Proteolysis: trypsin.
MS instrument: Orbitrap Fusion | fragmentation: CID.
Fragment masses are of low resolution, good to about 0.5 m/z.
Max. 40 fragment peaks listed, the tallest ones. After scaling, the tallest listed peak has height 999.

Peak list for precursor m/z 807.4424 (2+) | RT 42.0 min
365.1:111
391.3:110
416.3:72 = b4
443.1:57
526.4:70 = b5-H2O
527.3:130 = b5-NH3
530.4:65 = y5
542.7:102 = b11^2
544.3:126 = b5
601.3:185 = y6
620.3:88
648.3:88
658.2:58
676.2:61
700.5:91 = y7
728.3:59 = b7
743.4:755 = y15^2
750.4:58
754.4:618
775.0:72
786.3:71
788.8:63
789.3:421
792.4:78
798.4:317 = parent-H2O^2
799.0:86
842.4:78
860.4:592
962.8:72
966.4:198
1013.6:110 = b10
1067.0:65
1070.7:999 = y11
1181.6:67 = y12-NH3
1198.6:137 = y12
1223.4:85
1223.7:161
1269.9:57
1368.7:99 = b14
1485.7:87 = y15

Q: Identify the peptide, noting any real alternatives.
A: KSEAQPSSVVAANVVK
Certainty: very high, 99%

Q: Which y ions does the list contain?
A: y5, y6, y7, y11, y12 and y15.

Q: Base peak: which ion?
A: Ion: y11. m/z: 1070.7. Corresponds to the last 11 residues (PSSVVAANVVK), charge 1+.

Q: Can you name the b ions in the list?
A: b4, b5, b7, b10, b11 and b14.

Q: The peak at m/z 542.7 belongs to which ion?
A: Ion: b11^2. m/z: 542.7. Corresponds to the first 11 residues (KSEAQPSSVVA), charge 2+.